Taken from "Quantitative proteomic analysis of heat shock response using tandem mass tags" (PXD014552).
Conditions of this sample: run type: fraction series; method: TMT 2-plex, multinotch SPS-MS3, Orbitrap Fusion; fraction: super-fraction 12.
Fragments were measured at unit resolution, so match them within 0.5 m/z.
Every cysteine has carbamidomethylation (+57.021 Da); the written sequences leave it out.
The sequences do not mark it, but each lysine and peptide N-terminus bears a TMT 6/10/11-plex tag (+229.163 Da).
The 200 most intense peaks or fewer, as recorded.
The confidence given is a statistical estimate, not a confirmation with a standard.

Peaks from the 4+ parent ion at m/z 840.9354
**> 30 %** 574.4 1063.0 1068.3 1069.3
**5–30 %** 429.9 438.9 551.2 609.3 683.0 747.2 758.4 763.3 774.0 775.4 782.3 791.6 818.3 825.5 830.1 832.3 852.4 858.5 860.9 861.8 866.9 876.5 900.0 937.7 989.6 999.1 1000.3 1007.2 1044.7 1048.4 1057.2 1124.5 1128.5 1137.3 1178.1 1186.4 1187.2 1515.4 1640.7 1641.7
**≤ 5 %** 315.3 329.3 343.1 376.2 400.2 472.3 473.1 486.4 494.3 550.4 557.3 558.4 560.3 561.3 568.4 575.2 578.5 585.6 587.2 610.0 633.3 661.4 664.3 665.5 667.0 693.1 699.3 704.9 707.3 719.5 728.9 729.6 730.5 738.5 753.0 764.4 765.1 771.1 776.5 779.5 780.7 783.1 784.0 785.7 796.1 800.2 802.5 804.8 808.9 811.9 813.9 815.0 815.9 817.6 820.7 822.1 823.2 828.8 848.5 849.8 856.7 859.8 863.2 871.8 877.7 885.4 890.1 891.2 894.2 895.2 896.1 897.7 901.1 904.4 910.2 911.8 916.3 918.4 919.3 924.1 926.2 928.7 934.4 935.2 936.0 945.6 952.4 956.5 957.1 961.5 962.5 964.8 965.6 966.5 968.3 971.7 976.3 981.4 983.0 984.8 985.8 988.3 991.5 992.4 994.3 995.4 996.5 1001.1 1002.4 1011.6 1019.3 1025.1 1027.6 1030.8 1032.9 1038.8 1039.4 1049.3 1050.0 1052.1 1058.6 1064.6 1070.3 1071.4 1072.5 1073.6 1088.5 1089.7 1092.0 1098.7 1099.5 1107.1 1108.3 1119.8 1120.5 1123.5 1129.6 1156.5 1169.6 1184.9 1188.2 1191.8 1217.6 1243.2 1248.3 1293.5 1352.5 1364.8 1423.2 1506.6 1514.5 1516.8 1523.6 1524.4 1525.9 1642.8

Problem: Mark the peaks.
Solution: [(664.3, "y6"), (683.0, "y10^2"), (825.5, "y12^2"), (574.4, "y13^3"), (1057.2, "y16^2"), (1137.3, "y17^2"), (1186.4, "y18^2"), (791.6, "y18^3"), (1243.2, "y19^2"), (1007.2, "y24^3"), (343.1, "b1"), (400.2, "b2"), (560.3, "b3"), (661.4, "b4"), (775.4, "b5"), (876.5, "b6"), (989.6, "b7"), (1088.5, "b8"), (1640.7, "b12"), (866.9, "b18^3"), (1063.0, "b24^3"), (858.5, "b6-H2O"), (860.9, "y13^2 or b18-H2O^3"), (561.3, "b3+i"), (665.5, "y6+i"), (776.5, "b5+i"), (1641.7, "b12+i")]

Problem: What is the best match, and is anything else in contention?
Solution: LGCTNTIVCNYDAREFPKVIGGFDR, 99%

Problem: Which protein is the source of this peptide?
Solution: 25S rRNA (cytosine(2870)-C(5))-methyltransferase (NOP2, P40991), residues 393 to 417.

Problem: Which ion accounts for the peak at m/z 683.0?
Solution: The peak at m/z 683.0 is the ion y10^2, which here means the last 10 residues (FPKVIGGFDR), charge 2+.